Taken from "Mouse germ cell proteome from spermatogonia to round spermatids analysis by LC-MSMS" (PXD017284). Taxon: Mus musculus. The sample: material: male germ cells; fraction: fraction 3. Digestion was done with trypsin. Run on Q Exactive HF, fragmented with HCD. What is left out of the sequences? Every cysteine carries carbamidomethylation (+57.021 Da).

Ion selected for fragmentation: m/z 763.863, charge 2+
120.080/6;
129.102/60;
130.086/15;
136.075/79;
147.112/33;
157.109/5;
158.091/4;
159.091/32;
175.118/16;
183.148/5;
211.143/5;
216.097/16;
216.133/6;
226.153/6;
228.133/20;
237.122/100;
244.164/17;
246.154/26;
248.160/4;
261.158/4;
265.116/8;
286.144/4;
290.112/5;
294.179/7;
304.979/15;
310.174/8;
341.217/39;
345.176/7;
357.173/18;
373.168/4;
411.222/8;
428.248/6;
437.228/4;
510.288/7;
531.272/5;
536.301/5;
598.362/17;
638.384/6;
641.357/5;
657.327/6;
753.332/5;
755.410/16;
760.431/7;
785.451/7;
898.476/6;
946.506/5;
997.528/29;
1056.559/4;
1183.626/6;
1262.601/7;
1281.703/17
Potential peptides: {"TYNSDWHLVTYK": "99%"}
Elemental formula: C71H99N17O21; Calculated mass: 1525.7201 Da
Fragment annotation: {"y1": 147.112, "y2": 310.174, "y3": 411.222, "y4": 510.288, "y6": 760.431, "y7": 946.506, "y8++": 531.272, "y10": 1262.601, "b2": 265.116, "y1-H2O": 129.102, "y1-NH3": 130.086, "a2": 237.122, "internal-WHL": 437.228, "imm. Y": 136.075, "imm. W": 159.091}